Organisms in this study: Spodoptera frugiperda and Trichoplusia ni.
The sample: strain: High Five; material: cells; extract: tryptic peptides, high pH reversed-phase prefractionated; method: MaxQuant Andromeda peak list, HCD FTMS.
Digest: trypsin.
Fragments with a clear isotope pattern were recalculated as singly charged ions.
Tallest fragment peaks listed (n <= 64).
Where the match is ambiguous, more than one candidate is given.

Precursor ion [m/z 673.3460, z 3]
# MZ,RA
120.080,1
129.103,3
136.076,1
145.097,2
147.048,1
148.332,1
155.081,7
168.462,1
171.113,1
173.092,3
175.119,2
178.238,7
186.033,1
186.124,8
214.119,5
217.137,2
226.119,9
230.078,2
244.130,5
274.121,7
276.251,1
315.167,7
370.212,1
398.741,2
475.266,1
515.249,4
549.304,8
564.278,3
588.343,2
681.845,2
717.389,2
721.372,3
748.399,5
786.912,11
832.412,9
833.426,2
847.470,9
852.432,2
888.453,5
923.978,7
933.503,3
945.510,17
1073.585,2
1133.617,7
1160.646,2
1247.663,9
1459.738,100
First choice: ATAAMLPDSSKLDELVNSR, probability 0.99
Precursor mass error: +0.6 ppm | Share of listed intensity explained: 74% | Bond coverage: 15 of 18 | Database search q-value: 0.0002 | Neutral mass: 2017.016 Da
Annotation:
m/z 175.12: y1
m/z 475.27: y4
m/z 588.34: y5
m/z 717.39: y6
m/z 832.41: y7
m/z 945.51: y8
m/z 1073.59: y9
m/z 1160.65: y10
m/z 1247.66: y11
m/z 681.85: y12++
m/z 1459.74: y13
m/z 786.91: y14++
m/z 852.43: y15++
m/z 173.09: b2
m/z 244.13: b3
m/z 315.17: b4
m/z 721.37: y13-H2O++
m/z 155.08: b2-H2O
m/z 226.12: b3-H2O
m/z 145.10: a2
m/z 186.12: internal VN-CO
m/z 214.12: internal VN
m/z 274.12: internal AAM
m/z 515.25: internal PDSSK